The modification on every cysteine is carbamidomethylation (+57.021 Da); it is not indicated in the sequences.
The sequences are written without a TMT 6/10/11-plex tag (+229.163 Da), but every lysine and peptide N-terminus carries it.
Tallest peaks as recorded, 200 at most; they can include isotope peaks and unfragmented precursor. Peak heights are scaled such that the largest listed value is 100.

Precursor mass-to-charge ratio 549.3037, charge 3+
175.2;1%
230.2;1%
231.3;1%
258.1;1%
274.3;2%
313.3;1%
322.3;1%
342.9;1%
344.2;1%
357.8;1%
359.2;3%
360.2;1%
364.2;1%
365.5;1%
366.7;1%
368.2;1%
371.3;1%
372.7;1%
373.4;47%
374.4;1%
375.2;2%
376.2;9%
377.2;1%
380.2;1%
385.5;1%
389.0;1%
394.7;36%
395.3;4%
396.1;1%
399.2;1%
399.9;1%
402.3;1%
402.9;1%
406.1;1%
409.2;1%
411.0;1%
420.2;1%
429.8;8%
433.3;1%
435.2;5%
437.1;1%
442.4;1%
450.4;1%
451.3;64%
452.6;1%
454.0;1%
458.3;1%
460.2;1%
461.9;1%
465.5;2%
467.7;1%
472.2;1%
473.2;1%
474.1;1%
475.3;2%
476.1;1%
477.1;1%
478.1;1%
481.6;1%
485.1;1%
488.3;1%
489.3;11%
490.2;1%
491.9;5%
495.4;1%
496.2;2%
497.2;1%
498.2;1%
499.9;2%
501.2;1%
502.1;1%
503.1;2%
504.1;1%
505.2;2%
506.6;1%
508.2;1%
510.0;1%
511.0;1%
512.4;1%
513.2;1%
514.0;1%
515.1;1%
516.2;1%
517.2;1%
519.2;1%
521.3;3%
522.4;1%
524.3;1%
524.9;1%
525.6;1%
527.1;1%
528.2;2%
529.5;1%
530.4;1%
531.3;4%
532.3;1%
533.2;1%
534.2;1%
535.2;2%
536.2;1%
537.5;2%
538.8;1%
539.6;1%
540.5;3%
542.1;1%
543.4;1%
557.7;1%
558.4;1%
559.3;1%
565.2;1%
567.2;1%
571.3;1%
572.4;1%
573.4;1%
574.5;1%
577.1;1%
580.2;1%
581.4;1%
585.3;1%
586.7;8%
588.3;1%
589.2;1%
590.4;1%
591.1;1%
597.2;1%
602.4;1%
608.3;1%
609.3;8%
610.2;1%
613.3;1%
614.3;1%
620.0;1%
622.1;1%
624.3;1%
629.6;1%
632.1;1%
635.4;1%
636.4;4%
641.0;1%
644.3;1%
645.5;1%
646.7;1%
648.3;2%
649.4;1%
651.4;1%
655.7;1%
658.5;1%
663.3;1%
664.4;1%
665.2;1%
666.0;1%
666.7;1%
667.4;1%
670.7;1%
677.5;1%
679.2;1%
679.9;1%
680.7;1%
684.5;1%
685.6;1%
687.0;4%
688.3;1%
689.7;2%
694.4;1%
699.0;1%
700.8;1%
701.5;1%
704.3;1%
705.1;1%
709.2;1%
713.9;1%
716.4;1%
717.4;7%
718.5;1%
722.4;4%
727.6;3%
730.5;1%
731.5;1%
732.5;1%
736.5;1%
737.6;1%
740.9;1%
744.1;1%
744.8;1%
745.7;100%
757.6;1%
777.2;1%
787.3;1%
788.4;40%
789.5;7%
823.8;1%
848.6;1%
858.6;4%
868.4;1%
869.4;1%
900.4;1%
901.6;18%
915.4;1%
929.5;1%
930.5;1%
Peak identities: 375.2 y3 | 648.3 y5 | 745.7 y6 | 373.4 y6++ | 858.6 y7 | 429.8 y7++ | 465.5 y8++ | 609.3 y11++ | 586.7 b4 | 717.4 b5 | 788.4 b6 | 394.7 b6++ | 901.6 b7 | 451.3 b7++ | 499.9 b8++ | 636.4 b10++ | 687.0 b11++ | 649.4 y5 M+1 | 718.5 b5 M+1 | 789.5 b6 M+1
ID: AEVGMALPCLTVR [99%]
Modified residues: only the fixed ones | Precursor error: -0.1 ppm | Matched intensity: 70% | Bonds covered: 8 of 12 | Taxon: Saccharomyces cerevisiae

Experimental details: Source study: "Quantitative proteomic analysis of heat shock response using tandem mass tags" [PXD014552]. Origin (species): Saccharomyces cerevisiae. Sample conditions: run type: fraction series; method: TMT 2-plex, multinotch SPS-MS3, Orbitrap Fusion; fraction: super-fraction 7. Fragment tolerance: 0.5 m/z.